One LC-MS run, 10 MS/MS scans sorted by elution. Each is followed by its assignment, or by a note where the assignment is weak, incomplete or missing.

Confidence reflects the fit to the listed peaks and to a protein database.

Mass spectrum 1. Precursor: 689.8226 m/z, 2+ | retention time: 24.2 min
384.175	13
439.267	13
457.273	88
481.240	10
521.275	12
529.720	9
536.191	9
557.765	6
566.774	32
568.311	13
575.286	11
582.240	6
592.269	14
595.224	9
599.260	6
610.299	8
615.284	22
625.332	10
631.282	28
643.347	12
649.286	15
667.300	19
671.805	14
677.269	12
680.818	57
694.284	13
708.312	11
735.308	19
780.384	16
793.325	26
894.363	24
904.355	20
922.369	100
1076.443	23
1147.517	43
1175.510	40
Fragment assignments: 457.273 = y5; 566.774 = y11-H2O²⁺; 582.240 = b5-NH3; 592.269 = y6-H2O; 599.260 = b5; 649.286 = y7-H2O; 667.300 = y7; 680.818 = prec-H2O²⁺; 694.284 = int(PC[Carbamidomethyl]LIGE[Cation:Al]); 780.384 = y8; 904.355 = b8-H2O; 922.369 = b8; 1076.443 = b10; 1147.517 = a11; 1175.510 = b11
Suggested sequence: NNPC[Carbamidomethyl]LIGEPGVGK with an aluminium ion in place of three protons (+23.958 Da) (unlocalised)
Confidence: weak
Neutral mass: 1377.631 Da

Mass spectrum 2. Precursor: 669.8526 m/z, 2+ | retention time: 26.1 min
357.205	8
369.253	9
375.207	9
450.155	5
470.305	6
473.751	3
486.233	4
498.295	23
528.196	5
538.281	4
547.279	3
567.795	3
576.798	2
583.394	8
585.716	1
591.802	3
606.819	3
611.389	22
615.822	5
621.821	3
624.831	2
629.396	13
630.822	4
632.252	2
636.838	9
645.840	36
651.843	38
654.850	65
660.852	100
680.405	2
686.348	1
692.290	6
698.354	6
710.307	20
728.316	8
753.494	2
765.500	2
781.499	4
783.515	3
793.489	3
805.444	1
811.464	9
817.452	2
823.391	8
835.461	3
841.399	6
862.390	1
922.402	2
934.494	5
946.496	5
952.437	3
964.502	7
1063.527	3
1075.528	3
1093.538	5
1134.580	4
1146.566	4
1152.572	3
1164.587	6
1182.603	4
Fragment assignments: 473.751 = b8-H2O²⁺; 528.196 = y4; 547.279 = b9²⁺; 583.394 = a5; 591.802 = y10²⁺; 611.389 = b5; 660.852 = prec-H2O²⁺; 680.405 = b6-H2O; 710.307 = y6-H2O; 728.316 = y6; 793.489 = b7-H2O; 823.391 = y7-H2O; 841.399 = y7; 946.496 = b8-H2O; 952.437 = y8-H2O; 964.502 = b8; 1075.528 = b9-H2O; 1093.538 = b9; 1146.566 = b10-H2O; 1164.587 = b10; 1182.603 = y10
Suggested sequence: RVLELSLEEAR, carrying an aluminium ion in place of three protons (+23.958 Da) at an undetermined site
Confidence: strong
Neutral mass: 1337.691 Da

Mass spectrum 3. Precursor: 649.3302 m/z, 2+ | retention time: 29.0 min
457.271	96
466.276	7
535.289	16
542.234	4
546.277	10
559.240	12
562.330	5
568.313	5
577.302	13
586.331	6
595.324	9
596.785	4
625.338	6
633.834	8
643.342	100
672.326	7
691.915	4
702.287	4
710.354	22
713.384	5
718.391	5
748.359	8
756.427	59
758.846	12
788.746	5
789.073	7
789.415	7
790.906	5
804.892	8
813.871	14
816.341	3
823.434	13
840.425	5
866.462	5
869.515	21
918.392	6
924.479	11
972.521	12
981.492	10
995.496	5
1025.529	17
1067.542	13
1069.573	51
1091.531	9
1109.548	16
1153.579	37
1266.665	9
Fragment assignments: 535.289 = y11²⁺; 542.234 = b5; 568.313 = y6-H2O; 625.338 = y7-H2O; 643.342 = y7; 756.427 = y8; 869.515 = y9; 972.521 = y10; 1069.573 = y11
Suggested sequence: NNPCLIGEPGVGK
Confidence: strong
Matched intensity: 38% | Neutral mass: 1296.646 Da

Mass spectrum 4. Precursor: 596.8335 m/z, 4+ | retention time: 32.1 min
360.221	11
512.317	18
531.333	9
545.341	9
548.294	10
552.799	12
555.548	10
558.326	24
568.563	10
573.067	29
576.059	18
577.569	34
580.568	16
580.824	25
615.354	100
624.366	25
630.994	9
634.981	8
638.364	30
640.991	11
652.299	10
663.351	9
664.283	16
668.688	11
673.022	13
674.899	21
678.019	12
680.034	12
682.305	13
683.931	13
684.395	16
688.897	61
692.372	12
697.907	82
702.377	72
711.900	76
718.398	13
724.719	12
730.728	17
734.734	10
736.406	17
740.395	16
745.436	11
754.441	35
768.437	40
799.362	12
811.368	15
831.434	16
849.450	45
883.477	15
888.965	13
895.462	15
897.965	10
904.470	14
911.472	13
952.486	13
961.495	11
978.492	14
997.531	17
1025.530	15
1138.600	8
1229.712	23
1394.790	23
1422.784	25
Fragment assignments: 360.221 = y4; 512.317 = b5; 545.341 = b10²⁺; 558.326 = y6; 615.354 = y7; 638.364 = b12²⁺; 702.377 = y8; 711.900 = b13²⁺; 768.437 = b14²⁺; 831.434 = y9-H2O; 849.450 = y9; 1394.790 = a13; 1422.784 = b13
Suggested sequence: VGLKNPNRPIAS[Formyl]FIFSGPTGVGK
Confidence: very weak
Neutral mass: 2383.305 Da

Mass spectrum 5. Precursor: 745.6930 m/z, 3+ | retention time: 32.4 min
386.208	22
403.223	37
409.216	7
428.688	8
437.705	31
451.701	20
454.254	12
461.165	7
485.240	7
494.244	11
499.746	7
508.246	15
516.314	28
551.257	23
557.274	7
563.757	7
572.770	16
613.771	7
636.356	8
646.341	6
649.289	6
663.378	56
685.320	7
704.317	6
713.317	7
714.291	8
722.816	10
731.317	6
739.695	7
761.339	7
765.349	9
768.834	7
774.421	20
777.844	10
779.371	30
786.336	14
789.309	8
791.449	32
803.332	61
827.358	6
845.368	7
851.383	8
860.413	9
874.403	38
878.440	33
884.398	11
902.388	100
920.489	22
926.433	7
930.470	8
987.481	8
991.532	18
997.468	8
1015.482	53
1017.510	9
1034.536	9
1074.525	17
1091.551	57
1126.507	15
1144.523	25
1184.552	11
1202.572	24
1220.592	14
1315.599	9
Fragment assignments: 386.208 = y4-NH3; 403.223 = y4; 451.701 = b8²⁺; 508.246 = b9²⁺; 516.314 = y5; 551.257 = b5; 563.757 = b10-H2O²⁺; 572.770 = b10²⁺; 646.341 = b6-H2O; 649.289 = b12-H2O²⁺; 663.378 = y6; 714.291 = b13-NH3²⁺; 722.816 = b13²⁺; 739.695 = prec-H2O³⁺; 774.421 = y7-NH3; 777.844 = b14-H2O²⁺; 791.449 = y7; 803.332 = b7; 851.383 = b15-H2O²⁺; 874.403 = a8; 884.398 = b8-H2O; 902.388 = b8; 920.489 = y8; 987.481 = a9; 997.468 = b9-H2O; 1015.482 = b9; 1017.510 = y9-NH3; 1034.536 = y9; 1074.525 = y10-NH3; 1091.551 = y10; 1126.507 = b10-H2O; 1144.523 = b10; 1202.572 = y11-H2O; 1220.592 = y11; 1315.599 = b12
Suggested sequence: LGEHNIDVLEGNEQFINAAK and an aluminium ion in place of three protons (+23.958 Da), position not fixed by the fragments
Confidence: strong
Taxon: Sus scrofa | Neutral mass: 2234.057 Da

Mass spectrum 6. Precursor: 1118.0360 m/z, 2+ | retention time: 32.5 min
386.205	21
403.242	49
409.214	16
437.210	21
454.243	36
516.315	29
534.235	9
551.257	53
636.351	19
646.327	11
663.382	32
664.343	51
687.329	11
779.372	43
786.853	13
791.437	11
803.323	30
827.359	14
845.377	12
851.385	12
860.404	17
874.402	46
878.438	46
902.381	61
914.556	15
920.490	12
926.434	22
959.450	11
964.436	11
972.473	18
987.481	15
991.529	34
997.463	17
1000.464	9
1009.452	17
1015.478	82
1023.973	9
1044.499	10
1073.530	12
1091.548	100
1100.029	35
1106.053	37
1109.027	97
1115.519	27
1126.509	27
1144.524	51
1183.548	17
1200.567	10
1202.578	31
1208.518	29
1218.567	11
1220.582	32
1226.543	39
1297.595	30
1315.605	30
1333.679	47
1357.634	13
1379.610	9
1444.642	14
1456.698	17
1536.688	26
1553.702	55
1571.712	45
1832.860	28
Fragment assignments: 386.205 = y4-NH3; 437.210 = b4; 516.315 = y5; 534.235 = b5-NH3; 551.257 = b5; 636.351 = a6; 646.327 = b6-H2O; 663.382 = y6; 664.343 = b6; 779.372 = b7; 786.853 = b14²⁺; 791.437 = y7; 851.385 = b15-H2O²⁺; 878.438 = b8; 920.490 = y8; 959.450 = y17-H2O²⁺; 991.529 = b9; 1000.464 = b18-H2O²⁺; 1009.452 = b18²⁺; 1023.973 = y18-H2O²⁺; 1073.530 = y10-H2O; 1091.548 = y10; 1109.027 = prec-H2O²⁺; 1126.509 = b10-H2O; 1144.524 = b10; 1183.548 = b11-H2O; 1226.543 = y11-H2O; 1297.595 = b12-H2O; 1315.605 = b12; 1357.634 = y12; 1444.642 = b13; 1456.698 = y13; 1553.702 = y14-H2O; 1571.712 = y14; 1832.860 = b16
Suggested sequence: LGEHNIDVLEGNEQFINAAK, carrying an aluminium ion in place of three protons (+23.958 Da) at an undetermined site
Confidence: strong
Taxon: Sus scrofa | Neutral mass: 2234.057 Da

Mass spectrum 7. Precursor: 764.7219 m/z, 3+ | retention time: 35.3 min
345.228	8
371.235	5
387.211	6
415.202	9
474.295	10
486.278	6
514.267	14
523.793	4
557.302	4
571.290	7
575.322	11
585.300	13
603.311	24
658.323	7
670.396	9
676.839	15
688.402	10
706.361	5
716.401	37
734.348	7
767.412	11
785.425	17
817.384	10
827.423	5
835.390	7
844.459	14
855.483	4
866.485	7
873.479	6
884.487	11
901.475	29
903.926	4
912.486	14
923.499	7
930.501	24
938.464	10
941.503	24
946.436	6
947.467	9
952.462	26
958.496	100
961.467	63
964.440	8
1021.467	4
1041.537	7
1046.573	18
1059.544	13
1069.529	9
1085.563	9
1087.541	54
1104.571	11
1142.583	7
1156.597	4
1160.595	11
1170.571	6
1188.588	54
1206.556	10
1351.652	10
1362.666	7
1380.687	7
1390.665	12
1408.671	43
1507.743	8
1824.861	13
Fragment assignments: 345.228 = y3; 371.235 = b4; 514.267 = int(PPGYV); 571.290 = int(PPGYVG); 585.300 = y5-H2O; 603.311 = y5; 716.401 = y6; 767.412 = b8-H2O; 785.425 = b8; 827.423 = y7-NH3; 844.459 = y7; 866.485 = b9-H2O; 884.487 = b9; 901.475 = y8; 903.926 = y17-H2O²⁺; 923.499 = b10-H2O; 941.503 = b10; 952.462 = y18-H2O²⁺; 958.496 = y9; 961.467 = y18²⁺; 1069.529 = y10-H2O; 1087.541 = y10; 1104.571 = b11; 1170.571 = y11-H2O; 1188.588 = y11; 1351.652 = y12; 1390.665 = y13-H2O; 1408.671 = y13; 1507.743 = y14; 1824.861 = y17
Suggested sequence: LIGSPPGYVGYTEGGQLT[Formyl]EAVR
Confidence: strong
Matched intensity: 69% | Neutral mass: 2291.144 Da

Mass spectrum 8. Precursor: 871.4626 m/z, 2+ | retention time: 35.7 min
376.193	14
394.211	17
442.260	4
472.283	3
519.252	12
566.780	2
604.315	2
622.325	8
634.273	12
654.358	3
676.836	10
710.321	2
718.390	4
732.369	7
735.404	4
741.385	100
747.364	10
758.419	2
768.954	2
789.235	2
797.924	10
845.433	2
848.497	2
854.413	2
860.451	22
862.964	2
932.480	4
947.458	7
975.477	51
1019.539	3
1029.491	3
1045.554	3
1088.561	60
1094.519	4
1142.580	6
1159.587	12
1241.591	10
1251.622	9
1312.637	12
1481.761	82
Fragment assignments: 394.211 = int(PD[Dehydrated]KA); 519.252 = y5; 634.273 = y6; 654.358 = b6; 732.369 = b14-NH3²⁺; 741.385 = y14²⁺; 747.364 = y7; 797.924 = y15²⁺; 860.451 = y8; 975.477 = y9; 1088.561 = y10; 1142.580 = y11-NH3; 1159.587 = y11; 1481.761 = y14
Suggested sequence: FLPD[Dehydrated]KAIDLIDEAGSR
Confidence: moderate
Neutral mass: 1740.911 Da

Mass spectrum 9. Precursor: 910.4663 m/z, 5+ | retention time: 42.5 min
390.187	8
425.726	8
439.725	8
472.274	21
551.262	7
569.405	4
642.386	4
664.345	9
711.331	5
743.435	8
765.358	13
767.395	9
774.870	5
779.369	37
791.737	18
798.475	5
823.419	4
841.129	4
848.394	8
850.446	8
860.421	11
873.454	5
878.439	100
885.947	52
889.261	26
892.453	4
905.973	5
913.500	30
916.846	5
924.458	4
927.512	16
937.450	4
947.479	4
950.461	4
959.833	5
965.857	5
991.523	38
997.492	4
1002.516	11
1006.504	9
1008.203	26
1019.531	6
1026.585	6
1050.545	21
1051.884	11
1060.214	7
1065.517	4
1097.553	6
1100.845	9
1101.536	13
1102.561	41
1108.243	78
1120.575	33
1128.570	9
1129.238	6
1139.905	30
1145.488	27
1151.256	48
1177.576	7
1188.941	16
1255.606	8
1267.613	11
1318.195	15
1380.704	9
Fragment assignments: 390.187 = b7²⁺; 439.725 = b8²⁺; 551.262 = b5; 569.405 = y5-CH4SO; 664.345 = b6; 774.870 = b14²⁺; 779.369 = b7; 798.475 = y7-CH4SO; 848.394 = b15²⁺; 850.446 = a8; 860.421 = b8-H2O; 878.439 = b8; 913.500 = y8-CH4SO; 991.523 = b9; 997.492 = b18²⁺; 1026.585 = y9-CH4SO; 1065.517 = y18²⁺; 1102.561 = b10-H2O; 1120.575 = b10; 1177.576 = b11; 1267.613 = b34³⁺
Suggested sequence: LGEHNIDVLEGNEQFINAAKIITH[Carbamidomethyl]PNFNGNTLDNDIM[Oxidation]LIK
Confidence: very weak
Alternatives: LGEHNIDVLEGNEQFINAAKIITHPNFNGNTLDND[Carbamidomethyl]IM[Oxidation]LIK - very weak; LGEHNIDVLEGNEQFINAAKIITHPNFNGNTLD[Carbamidomethyl]NDIM[Oxidation]LIK - very weak
The fragments leave the site open.
Neutral mass: 4547.295 Da

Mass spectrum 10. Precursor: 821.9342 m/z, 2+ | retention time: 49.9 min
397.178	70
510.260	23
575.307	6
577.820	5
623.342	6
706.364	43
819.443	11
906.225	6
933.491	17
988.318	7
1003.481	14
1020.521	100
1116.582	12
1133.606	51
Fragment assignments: 397.178 = b4; 510.260 = b5; 623.342 = b6; 706.364 = y6; 819.443 = y7; 933.491 = y8; 1020.521 = y9; 1116.582 = y10-NH3; 1133.606 = y10
Suggested sequence: LN[Ammonia-loss]GELLSNLGNFVNR
Confidence: very weak
Neutral mass: 1641.854 Da

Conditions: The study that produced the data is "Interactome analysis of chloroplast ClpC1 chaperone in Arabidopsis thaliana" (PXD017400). The sample was prepared from Arabidopsis thaliana. Conditions of this sample: material: rosette leaf, StrepTactin affinity eluate. The peptides result from digestion with trypsin. Which instrument? Q Exactive.